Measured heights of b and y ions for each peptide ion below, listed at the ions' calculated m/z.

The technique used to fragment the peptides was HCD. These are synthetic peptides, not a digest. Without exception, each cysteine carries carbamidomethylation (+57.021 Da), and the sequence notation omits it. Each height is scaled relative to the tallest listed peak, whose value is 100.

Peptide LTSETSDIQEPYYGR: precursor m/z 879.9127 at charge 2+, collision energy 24
> 215.139 16.10 "b2"
> 232.140 19.57 "y2"
> 395.204 14.33 "y3"
> 431.214 10.91 "b4"
> 532.261 8.65 "b5"
> 558.267 4.81 "y4"
> 619.293 4.56 "b6"
> 655.320 100.00 "y5"
> 734.320 12.95 "b7"
> 772.847 20.31 "y13^2"
> 784.362 52.93 "y6"
> 823.371 6.76 "y14^2"
> 847.404 24.08 "b8"
> 912.421 61.28 "y7"
> 975.463 12.98 "b9"
> 1025.505 22.33 "y8"
> 1104.505 18.70 "b10"
> 1140.532 20.75 "y9"
> 1227.564 37.92 "y10"
> 1328.612 32.79 "y11"
> 1457.654 5.66 "y12"
> 1544.686 12.55 "y13"

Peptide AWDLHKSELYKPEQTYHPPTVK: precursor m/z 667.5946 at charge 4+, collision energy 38
> 147.113 41.72 "y1"
> 246.181 10.41 "y2"
> 258.124 18.65 "b2"
> 373.151 20.98 "b3"
> 444.282 17.60 "y4"
> 541.334 100.00 "y5"
> 600.306 8.54 "y10^2"
> 623.294 10.13 "b5"
> 648.833 12.73 "y11^2"
> 751.389 6.36 "b6"
> 942.504 11.58 "y8"
> 967.463 5.78 "b8"
> 1023.039 4.82 "y17^2"
> 1080.547 6.76 "b9"
> 1243.611 8.96 "b10"
> 1296.658 11.35 "y11"
> 1371.706 6.10 "b11"

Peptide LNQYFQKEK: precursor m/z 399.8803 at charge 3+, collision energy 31
> 147.113 41.80 "y1"
> 228.134 22.52 "b2"
> 276.155 29.47 "y2"
> 340.192 37.55 "y5^2"
> 356.193 12.68 "b3"
> 404.250 64.79 "y3"
> 421.724 17.97 "y6^2"
> 485.753 8.50 "y7^2"
> 519.256 2.28 "b4"
> 532.309 44.73 "y4"
> 542.775 19.09 "y8^2"
> 679.377 100.00 "y5"
> 842.441 98.63 "y6"
> 970.499 4.26 "y7"

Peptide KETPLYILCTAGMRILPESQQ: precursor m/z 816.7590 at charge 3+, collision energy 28
> 147.076 100.00 "y1"
> 275.135 7.04 "y2"
> 359.193 5.01 "b3"
> 362.167 5.76 "y3"
> 569.329 4.66 "b5"
> 588.262 55.76 "y5"
> 701.346 4.44 "y6"
> 732.393 6.39 "b6"
> 845.477 9.37 "b7"
> 874.465 15.86 "b15^2"
> 931.007 75.59 "b16^2"
> 1044.055 13.34 "b18^2"
> 1087.571 11.47 "b19^2"
> 1151.600 17.05 "b20^2"
> 1158.594 4.65 "y10"